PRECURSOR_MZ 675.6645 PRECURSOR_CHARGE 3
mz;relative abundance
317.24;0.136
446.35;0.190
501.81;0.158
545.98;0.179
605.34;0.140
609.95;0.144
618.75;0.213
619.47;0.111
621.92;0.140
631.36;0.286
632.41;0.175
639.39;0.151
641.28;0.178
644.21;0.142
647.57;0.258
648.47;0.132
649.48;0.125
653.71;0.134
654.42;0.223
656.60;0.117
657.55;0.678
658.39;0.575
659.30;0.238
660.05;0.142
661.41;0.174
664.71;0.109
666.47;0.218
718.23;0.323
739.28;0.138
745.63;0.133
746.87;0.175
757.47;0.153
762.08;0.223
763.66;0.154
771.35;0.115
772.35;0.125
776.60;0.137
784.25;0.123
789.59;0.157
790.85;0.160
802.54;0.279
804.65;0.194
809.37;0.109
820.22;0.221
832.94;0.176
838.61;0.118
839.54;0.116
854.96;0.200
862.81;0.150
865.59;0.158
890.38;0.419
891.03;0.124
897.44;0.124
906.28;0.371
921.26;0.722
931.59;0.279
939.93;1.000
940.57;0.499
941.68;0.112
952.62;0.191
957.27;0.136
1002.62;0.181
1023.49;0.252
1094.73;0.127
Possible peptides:
- DVDQFLAYAAEENLEAVK - 99%
Chemical formula: C90H137N21O32; Monoisotopic mass: 2023.9739 Da; Precursor error: -1.1 ppm; Intensity explained: 29%; Cleavages seen: 11 of 17; Stretches of unproven order: D1-V2, D3-F5, A7-Y8, E12-L14
Annotation: 939.93 b_17²⁺; 890.38 b_16²⁺; 906.28 y_16²⁺; 931.59 y_8; 802.54 y_7; 1023.49 b_9; 654.42 y_12²⁺; 854.96 b_15²⁺; 952.62 b_8; 446.35 y_4; 1002.62 y_9; 501.81 y_9²⁺; 605.34 b_5; 317.24 y_3

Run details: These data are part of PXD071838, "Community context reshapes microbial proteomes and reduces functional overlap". Cleavage enzyme: trypsin. Ions fragmented via CID. Low-resolution MS/MS; allow 0.5 m/z on fragment masses.